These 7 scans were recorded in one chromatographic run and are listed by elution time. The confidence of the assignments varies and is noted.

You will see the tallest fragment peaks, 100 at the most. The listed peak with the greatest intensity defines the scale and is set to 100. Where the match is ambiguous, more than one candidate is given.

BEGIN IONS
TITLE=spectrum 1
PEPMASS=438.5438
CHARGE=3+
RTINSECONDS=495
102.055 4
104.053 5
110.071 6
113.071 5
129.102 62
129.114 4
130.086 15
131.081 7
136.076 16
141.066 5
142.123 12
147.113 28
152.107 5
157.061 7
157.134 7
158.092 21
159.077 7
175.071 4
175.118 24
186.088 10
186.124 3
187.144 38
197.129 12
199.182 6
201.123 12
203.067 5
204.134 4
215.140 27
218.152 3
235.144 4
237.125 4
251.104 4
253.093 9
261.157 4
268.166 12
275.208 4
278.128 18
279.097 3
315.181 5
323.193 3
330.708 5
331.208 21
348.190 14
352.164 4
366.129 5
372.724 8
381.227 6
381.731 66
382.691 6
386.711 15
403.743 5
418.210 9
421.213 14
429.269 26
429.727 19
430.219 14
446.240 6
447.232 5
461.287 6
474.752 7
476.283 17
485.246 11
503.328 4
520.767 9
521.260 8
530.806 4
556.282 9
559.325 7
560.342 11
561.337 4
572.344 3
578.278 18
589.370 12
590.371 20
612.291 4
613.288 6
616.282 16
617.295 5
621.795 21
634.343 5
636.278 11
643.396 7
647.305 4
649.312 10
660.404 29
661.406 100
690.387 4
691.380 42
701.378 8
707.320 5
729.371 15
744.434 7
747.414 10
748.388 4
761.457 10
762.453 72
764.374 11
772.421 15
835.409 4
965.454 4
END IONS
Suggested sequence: ASDYIKDKDCR (prob. 0.90)
Species: Cellulophaga lytica
Fragment annotation:
imm. R 129.114
a(2) 131.081
imm. Y 136.076
b(2)-H2O 141.066
y(1)-NH3 158.092
b(2) 159.077
y(1) 175.118
y(2) 278.128
y(6) 2+ 382.691
y(8) 2+ 520.767
y(9) 2+ 578.278
y(10) 2+ 621.795
y(5) 636.278
y(6) 764.374

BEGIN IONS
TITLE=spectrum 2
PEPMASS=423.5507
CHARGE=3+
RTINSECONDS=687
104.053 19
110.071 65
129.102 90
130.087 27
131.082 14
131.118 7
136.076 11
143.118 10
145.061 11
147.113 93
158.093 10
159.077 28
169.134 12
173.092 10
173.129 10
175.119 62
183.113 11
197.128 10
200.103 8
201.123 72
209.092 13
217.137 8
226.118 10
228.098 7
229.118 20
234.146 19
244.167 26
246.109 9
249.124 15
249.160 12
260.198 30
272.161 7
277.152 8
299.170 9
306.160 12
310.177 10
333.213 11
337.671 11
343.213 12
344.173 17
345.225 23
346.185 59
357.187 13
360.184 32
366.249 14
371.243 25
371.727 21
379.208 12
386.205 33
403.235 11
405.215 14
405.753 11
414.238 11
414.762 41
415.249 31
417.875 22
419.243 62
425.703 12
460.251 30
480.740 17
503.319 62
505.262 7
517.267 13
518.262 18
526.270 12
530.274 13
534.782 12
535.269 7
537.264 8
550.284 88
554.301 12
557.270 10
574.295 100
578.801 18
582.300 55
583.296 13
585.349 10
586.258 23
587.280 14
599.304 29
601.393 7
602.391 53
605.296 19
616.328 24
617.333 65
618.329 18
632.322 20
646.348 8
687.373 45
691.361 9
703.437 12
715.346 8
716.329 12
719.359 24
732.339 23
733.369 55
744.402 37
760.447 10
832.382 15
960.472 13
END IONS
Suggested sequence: AERPQHMLMR (prob. 0.99)
Error: +2.0 ppm
Species: Cellulophaga lytica
Fragment annotation:
imm. M 104.053
imm. H 110.071
y(1)-NH3 158.093
a(2) 173.092
y(1) 175.119
y(2) 306.160
y(5) 2+ 344.173
b(3) 357.187
b(6) 2+ 360.184
prec-NH3 3+ 417.875
y(3) 419.243
b(7) 2+ 425.703
y(8)-NH3 2+ 526.270
y(8) 2+ 534.782
y(4) 550.284
a(5) 554.301
b(5) 582.300
y(9) 2+ 599.304
a(6) 691.361
b(6) 719.359
b(7)-H2O 832.382

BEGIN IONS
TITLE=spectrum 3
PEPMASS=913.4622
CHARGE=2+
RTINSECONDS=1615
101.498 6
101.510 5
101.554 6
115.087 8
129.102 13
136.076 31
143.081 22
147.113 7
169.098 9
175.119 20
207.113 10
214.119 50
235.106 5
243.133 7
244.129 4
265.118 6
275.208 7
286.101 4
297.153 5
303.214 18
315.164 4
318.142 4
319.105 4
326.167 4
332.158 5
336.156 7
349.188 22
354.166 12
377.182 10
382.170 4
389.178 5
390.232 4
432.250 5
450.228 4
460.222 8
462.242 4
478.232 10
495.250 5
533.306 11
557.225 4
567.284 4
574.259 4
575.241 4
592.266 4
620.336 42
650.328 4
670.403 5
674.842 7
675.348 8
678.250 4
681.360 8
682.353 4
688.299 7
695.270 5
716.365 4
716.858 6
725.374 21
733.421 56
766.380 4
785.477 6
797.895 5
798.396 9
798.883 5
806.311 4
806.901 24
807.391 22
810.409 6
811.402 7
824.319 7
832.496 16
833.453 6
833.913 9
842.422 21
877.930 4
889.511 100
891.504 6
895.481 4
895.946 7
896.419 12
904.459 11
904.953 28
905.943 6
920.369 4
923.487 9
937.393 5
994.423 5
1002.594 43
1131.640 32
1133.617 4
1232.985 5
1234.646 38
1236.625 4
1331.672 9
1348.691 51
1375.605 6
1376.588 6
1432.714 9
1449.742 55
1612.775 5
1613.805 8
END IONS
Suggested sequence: AAAYTNCELGVLSTEKR (prob. 0.90)
Species: Cellulophaga lytica
Fragment annotation:
a(2) 115.087
imm. Y 136.076
b(2) 143.081
y(1) 175.119
internal-AY-CO 207.113
b(3) 214.119
internal-AY 235.106
internal-EL 243.133
internal-YT 265.118
y(2) 303.214
internal-AYT-H2O 318.142
internal-TNC 319.105
internal-AYT 336.156
a(4) 349.188
b(4) 377.182
y(3) 432.250
b(5)-H2O 460.222
b(5) 478.232
y(4) 533.306
b(6)-H2O 574.259
b(6)-NH3 575.241
b(6) 592.266
y(5) 620.336
y(12) 2+ 674.842
y(12) 2+ isotope 675.348
b(7)-NH3 678.250
b(7) 695.270
y(13)-H2O 2+ 716.365
y(13)-NH3 2+ 716.858
y(13) 2+ 725.374
y(6) 733.421
y(14)-H2O 2+ 797.895
y(14)-NH3 2+ 798.396
b(8)-H2O 806.311
y(14) 2+ 806.901
b(8) 824.319
y(7) 832.496
y(15)-NH3 2+ 833.913
y(15) 2+ 842.422
y(16) 2+ 877.930
y(8) 889.511
prec-H2O 2+ 904.459
prec-NH3 2+ 904.953
b(9)-NH3 920.369
b(9) 937.393
b(10) 994.423
y(9) 1002.594
y(10) 1131.640
y(11) 1234.646
y(12)-NH3 1331.672
y(12) 1348.691
y(13)-NH3 1432.714
y(13) 1449.742
y(14) 1612.775

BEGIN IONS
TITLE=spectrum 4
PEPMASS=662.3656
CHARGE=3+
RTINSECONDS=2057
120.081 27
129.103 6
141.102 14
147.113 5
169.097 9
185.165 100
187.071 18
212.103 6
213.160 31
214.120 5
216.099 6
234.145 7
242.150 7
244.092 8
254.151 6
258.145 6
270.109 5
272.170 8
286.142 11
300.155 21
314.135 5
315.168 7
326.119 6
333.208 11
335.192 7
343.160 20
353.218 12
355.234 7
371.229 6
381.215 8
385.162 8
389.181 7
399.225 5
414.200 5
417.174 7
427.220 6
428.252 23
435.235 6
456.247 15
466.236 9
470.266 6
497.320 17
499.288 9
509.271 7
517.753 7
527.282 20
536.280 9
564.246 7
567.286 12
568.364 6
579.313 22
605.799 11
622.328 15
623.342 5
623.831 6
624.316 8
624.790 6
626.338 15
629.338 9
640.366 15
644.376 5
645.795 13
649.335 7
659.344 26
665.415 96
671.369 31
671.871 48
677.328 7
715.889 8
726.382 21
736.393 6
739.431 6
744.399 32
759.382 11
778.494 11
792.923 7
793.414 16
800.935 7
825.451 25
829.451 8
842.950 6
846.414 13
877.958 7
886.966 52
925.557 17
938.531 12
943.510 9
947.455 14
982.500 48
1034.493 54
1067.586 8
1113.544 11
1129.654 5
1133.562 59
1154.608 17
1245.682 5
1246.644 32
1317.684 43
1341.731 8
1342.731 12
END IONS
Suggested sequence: VLN(deam)GLGIAIVSTSHGVMTSK (prob. 0.99)
Error: +4.4 ppm
Species: Cellulophaga lytica
Fragment annotation:
y(1)-H2O 129.103
y(1) 147.113
a(2) 185.165
b(2) 213.160
y(2) 234.145
internal-GIA 242.150
internal-LN(deam)G 286.142
y(3) 335.192
internal-N(deam)GLG 343.160
internal-LGIA 355.234
internal-AIVS 371.229
internal-LN(deam)GL 399.225
y(4) 466.236
y(10) 2+ 517.753
y(11) 2+ 567.286
y(6) 622.328
y(12) 2+ 623.831
y(19) 3+ 629.338
y(13) 2+ 659.344
y(14) 2+ 715.889
b(8) 739.431
y(15) 2+ 744.399
y(7) 759.382
y(16) 2+ 800.935
y(17) 2+ 829.451
y(8) 846.414
y(18)-H2O 2+ 877.958
y(18) 2+ 886.966
y(19) 2+ 943.510
y(9) 947.455
y(10) 1034.493
y(11) 1133.562
y(12) 1246.644
y(13) 1317.684

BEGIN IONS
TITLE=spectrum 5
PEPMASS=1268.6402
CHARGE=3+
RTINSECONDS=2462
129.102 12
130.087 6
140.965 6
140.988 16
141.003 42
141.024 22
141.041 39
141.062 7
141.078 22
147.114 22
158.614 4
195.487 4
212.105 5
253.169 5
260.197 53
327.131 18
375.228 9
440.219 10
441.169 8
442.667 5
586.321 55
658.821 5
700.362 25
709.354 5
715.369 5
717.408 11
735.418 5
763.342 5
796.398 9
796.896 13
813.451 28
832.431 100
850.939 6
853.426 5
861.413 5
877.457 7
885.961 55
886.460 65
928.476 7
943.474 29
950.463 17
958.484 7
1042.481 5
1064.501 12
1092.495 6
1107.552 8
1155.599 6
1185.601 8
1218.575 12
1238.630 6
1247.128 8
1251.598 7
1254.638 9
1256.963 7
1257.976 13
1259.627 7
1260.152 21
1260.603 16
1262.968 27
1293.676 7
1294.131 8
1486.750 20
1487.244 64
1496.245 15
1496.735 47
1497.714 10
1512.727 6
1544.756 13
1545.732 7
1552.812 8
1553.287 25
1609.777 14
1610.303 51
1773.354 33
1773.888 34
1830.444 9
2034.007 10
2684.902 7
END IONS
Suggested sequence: IRGFGSVN(deam)GSQNPLYIVDDAPFRGSLNDINPNDIK (prob. 0.90)
Error: +1.9 ppm
Species: Cellulophaga lytica
Fragment annotation:
y(1)-H2O 129.102
y(1)-NH3 130.087
y(1) 147.114
internal-NP 212.105
b(2)-NH3 253.169
y(2) 260.197
internal-PND 327.131
y(3) 375.228
y(5) 586.321
y(6) 700.362
b(7) 717.408
b(15) 2+ 796.398
b(15) 2+ isotope 796.896
y(7) 813.451
b(8) 832.431
y(16)-NH3 2+ 877.457
y(16) 2+ 885.961
y(16) 2+ isotope 886.460
y(8) 928.476
y(17) 2+ 943.474
b(10)-H2O 958.484
y(10) 1155.599
b(12) 1218.575
prec-NH3 3+ 1262.968
y(23) 2+ 1293.676
y(27) 2+ 1486.750
b(28)-H2O 2+ 1487.244
b(28) 2+ 1496.245
b(28) 2+ isotope 1496.735
b(30) 2+ 1609.777
b(19) 2034.007

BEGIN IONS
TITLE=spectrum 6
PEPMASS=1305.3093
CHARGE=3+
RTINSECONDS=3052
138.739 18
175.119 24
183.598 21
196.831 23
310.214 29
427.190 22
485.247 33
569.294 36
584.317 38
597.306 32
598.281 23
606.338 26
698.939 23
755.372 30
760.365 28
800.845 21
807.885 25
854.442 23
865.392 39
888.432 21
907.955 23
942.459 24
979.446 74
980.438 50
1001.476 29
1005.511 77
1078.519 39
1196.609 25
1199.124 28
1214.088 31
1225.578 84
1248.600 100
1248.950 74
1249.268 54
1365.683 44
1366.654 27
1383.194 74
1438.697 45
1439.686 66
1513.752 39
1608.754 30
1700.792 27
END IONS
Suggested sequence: GLPSGGQYQFNPLQIDGMPVLSTFGLN(deam)SSAHDVYFR (prob. 0.45); or GLPSGGQYQFNPLQ(deam)IDGMPVLSTFGLNSSAHDVYFR (prob. 0.25); or GLPSGGQYQFNPLQIDGMPVLSTFGLNSSAHDVYFR via the M+1 peak (prob. 0.10); or GLPSGGQYQFN(deam)PLQIDGMPVLSTFGLNSSAHDVYFR (prob. 0.05)
Species: Cellulophaga lytica
Fragment annotation, taking the likeliest candidate:
y(1) 175.119
internal-PVL 310.214
y(3) 485.247
y(4) 584.317
b(7) 597.306
b(8) 760.365
y(14) 2+ 807.885
b(9) 888.432
y(16) 2+ 907.955
y(22) 2+ 1214.088
y(34) 3+ 1248.600
y(12) 1366.654
y(25) 2+ 1383.194
y(27) 2+ 1513.752

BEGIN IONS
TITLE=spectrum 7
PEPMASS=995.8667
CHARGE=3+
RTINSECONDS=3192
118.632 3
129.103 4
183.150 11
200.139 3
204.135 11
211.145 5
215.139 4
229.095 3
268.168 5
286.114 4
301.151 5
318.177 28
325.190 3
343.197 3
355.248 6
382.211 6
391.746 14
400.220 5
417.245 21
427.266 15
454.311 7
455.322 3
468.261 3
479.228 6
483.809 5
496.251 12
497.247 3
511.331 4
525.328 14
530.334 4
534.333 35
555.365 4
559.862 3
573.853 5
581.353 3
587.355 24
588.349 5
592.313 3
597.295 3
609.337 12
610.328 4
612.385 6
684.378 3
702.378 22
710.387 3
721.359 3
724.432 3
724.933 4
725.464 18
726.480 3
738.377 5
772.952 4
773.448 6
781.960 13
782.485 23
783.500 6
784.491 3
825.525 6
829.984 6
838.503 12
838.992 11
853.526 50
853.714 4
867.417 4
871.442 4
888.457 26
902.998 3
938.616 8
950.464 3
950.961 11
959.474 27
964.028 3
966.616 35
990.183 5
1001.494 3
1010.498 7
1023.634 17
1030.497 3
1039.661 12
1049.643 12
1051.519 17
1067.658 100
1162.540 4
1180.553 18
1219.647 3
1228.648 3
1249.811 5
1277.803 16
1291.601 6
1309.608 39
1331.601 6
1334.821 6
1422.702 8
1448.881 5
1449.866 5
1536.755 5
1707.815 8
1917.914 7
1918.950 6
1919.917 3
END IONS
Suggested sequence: RVVVTGLGALTPIGNNIEEYWDGLVNGK via the M+1 peak (prob. 0.99)
Species: Cellulophaga lytica
Fragment annotation:
y(1)-H2O 129.103
internal-PI-CO 183.150
y(2) 204.135
internal-PI 211.145
internal-LT 215.139
internal-NN 229.095
internal-PIG 268.168
internal-GNN 286.114
y(3)-NH3 301.151
y(3) 318.177
internal-GALT 343.197
b(3) 355.248
internal-PIGN 382.211
b(8) 2+ 391.746
y(4)-NH3 400.220
y(4) 417.245
b(9) 2+ 427.266
b(4) 454.311
b(10) 2+ 483.809
internal-PIGNN 496.251
b(11)-H2O 2+ 525.328
y(5) 530.334
b(11) 2+ 534.333
b(5) 555.365
b(12)-H2O 2+ 573.853
y(6) 587.355
internal-PIGNNI 609.337
b(6) 612.385
y(7)-H2O 684.378
y(7) 702.378
b(15) 2+ 724.933
b(7) 725.464
b(16)-H2O 2+ 772.952
b(16)-NH3 2+ 773.448
b(16) 2+ 781.960
b(8) 782.485
b(17)-NH3 2+ 829.984
b(17) 2+ 838.503
b(9) 853.526
y(8)-NH3 871.442
y(8) 888.457
a(10) 938.616
y(17)-H2O 2+ 950.464
y(17)-NH3 2+ 950.961
y(17) 2+ 959.474
b(10) 966.616
y(18)-NH3 2+ 1001.494
a(11) 1039.661
b(11)-H2O 1049.643
y(9) 1051.519
b(11) 1067.658
y(10)-H2O 1162.540
y(10) 1180.553
b(13) 1277.803
y(11)-H2O 1291.601
y(11) 1309.608
b(14) 1334.821
y(12) 1422.702
b(15) 1448.881
y(13) 1536.755
y(15) 1707.815
y(17) 1917.914

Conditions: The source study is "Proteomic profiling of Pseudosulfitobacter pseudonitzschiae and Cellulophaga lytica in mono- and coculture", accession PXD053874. The study covers Cellulophaga lytica and Pseudosulfitobacter pseudonitzschiae. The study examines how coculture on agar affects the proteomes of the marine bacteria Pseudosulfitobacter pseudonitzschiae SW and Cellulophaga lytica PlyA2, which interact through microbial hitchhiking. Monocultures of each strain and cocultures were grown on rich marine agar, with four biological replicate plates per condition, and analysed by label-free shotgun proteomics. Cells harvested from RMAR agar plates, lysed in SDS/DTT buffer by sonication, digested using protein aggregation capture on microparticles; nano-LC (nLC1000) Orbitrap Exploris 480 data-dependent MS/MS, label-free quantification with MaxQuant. Sample conditions: material: cells from agar colonies; medium: RMAR agar (1.2% agar). Protein cleavage by trypsin. Tandem mass spectra were obtained on Orbitrap Exploris 480 by means of HCD fragmentation.